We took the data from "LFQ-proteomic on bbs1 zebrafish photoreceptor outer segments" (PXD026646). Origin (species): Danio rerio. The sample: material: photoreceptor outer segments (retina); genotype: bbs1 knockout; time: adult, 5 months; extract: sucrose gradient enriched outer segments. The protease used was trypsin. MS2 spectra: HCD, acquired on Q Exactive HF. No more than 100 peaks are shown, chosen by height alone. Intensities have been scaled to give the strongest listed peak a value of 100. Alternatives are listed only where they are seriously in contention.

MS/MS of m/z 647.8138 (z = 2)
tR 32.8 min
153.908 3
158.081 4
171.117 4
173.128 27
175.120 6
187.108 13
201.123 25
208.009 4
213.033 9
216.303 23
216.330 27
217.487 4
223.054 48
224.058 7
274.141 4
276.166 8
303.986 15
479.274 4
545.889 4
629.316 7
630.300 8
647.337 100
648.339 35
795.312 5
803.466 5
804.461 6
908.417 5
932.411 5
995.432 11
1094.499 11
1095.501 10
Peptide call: TVVSIM(ox)EDQKE, probability 0.90
PTMs: oxidation on M6 | Chemical formula: C53H91N13O22S | Monoisotopic mass: 1293.6122 Da | Share of listed intensity explained: 21% | Backbone bonds with an ion: 4 of 10 | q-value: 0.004 | Protein: NAD(P)H oxidoreductase RTN4IP1, mitochondrial (rtn4ip1, Q7T3C7) | Residues: 377-387 | Taxon: Danio rerio | Precursor neutral mass: 1293.613 Da
Fragment assignments:
795.31 y6
908.42 y7
995.43 y8
1094.50 y9
201.12 b2
173.13 a2
1095.50 y9 iso1